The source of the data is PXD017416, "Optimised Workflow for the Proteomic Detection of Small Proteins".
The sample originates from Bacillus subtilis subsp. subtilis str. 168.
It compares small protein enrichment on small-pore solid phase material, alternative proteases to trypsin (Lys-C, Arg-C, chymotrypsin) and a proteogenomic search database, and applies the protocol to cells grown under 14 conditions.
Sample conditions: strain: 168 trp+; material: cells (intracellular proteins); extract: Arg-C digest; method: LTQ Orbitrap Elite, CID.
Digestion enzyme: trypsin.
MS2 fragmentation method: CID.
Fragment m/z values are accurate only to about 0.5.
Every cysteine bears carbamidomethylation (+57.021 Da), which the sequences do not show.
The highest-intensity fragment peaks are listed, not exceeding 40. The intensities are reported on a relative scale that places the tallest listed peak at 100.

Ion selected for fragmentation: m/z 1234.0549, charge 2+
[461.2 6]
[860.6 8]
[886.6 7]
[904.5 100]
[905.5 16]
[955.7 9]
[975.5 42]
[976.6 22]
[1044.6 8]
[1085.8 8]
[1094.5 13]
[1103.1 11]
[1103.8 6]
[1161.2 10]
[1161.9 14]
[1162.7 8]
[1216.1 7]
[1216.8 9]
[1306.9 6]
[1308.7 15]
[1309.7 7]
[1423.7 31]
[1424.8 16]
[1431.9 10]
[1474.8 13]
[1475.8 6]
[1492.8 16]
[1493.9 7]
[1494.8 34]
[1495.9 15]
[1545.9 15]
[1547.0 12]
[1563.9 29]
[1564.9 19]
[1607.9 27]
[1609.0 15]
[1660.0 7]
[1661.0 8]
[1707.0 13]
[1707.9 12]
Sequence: SAETSEGVVLADFWAPWCGPCK
Match confidence: 0.90
PTMs: only the fixed ones
Calculated monoisotopic mass: 2466.0984 Da
Precursor error: -1.3 ppm
Share of listed intensity explained: 87%
Cleavages seen: 10 of 21
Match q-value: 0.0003
Protein match: Thioredoxin (trxA, P14949)
Taxon: Bacillus subtilis
Stretches of unproven order: S1-V8, W17-C18, G19-K22
Fragment assignments: y4 at 461.2; b9 at 860.6; y7-H2O at 886.6; y7 at 904.5; y7 isotope at 905.5; b10-H2O at 955.7; y8 at 975.5; y8 isotope at 976.6; b11 at 1044.6; y9 at 1161.9; y9 isotope at 1162.7; b13 at 1306.9; y10 at 1308.7; y10 isotope at 1309.7; y11 at 1423.7; y11 isotope at 1424.8; b14-H2O at 1474.8; b14-H2O isotope at 1475.8; b14 at 1492.8; b14 isotope at 1493.9; y12 at 1494.8; y12 isotope at 1495.9; b15-H2O at 1545.9; b15-H2O isotope at 1547.0; b15 at 1563.9; b15 isotope at 1564.9; y13 at 1607.9; y13 isotope at 1609.0; b16 at 1661.0; y14 at 1707.0; y14 isotope at 1707.9